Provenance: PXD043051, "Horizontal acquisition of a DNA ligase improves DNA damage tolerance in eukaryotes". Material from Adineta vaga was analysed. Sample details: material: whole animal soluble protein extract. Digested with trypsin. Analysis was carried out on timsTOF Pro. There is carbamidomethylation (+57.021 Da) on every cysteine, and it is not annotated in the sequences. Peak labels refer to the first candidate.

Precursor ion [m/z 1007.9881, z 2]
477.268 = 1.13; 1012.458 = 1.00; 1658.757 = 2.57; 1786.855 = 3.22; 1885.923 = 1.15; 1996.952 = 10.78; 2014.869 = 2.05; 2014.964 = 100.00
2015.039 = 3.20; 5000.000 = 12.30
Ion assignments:
- 477.268: y5
- 1012.458: y9
- 1885.923: y17
- 2014.964: precursor
Top hit: EIKPSADYVQEYDGTTAK (0.60)
Precursor neutral mass: 2013.962 Da